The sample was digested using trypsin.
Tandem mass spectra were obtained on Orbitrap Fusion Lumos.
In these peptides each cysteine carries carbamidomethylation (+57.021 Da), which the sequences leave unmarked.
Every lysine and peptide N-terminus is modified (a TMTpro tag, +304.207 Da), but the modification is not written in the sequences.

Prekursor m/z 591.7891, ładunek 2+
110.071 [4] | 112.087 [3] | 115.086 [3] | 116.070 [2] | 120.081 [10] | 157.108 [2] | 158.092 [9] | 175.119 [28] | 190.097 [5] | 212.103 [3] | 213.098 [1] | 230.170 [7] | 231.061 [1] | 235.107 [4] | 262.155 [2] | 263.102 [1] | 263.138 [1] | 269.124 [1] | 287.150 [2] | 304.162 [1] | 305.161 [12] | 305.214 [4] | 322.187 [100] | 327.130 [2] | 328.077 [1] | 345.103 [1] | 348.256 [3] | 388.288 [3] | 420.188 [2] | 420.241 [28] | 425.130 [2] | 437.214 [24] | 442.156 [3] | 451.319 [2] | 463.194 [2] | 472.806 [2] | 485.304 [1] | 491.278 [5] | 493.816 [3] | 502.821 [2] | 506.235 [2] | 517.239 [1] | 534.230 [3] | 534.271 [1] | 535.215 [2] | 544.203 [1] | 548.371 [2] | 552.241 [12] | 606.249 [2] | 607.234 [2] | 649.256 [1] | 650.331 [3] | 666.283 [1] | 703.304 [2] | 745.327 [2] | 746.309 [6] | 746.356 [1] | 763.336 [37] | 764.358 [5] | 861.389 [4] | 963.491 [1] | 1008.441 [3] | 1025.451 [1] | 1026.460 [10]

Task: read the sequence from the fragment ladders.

Precursor m/z = 591.7891, charge = 2+, neutral mass = 1181.564 Da.

y-ion series, C-terminus onward, starting at 19.018 (water plus a proton):
y1 175.119: +156.101 = R
y2 322.187: +147.068 = F
y3 437.214: +115.027 = D
y4 552.241: +115.027 = perhaps D
y5 666.283: +114.042 = N
y6 763.336: +97.053 = P
Last y ion to MH+: 419.23 = D with the terminal +304.21

b series, N-terminal residue first, counted from a proton (1.007):
b1 420.241: +419.234 = D with the terminal +304.21
b(n) 746.356: +326.115 = perhaps Y + Y
b(n) 861.389: +115.033 = D
The gap from the last b ion to the whole peptide (MH+, less water) is 303.17, which corresponds to perhaps F + R (order unknown)

Partial sequence: DPN[gap 115.027]DFR.

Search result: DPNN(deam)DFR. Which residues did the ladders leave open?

115.027: N(deam), 115.027 by calculation
The whole peptide comes to 1181.564 Da, against 1181.564 measured.

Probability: 0.99
Interpreted peaks:
322.187 y2
763.336 y6
420.241 b1
175.119 y1
437.214 y3
552.241 y4
305.161 y2-NH3
120.081 F immonium
158.092 y1-NH3
746.309 y6-NH3
305.214 intact tag
861.389 b5
235.107 DF-CO internal
442.156 PNN(deam)D internal
112.087 R-NH3 immonium
534.230 y4-H2O
212.103 PN internal
420.188 y3-NH3
327.130 PNN(deam) internal
535.215 y4-NH3
745.327 y6-H2O
157.108 y1-H2O
263.102 DF internal
345.103 NN(deam)D internal
666.283 y5
746.356 b4
231.061 N(deam)D internal
649.256 y5-NH3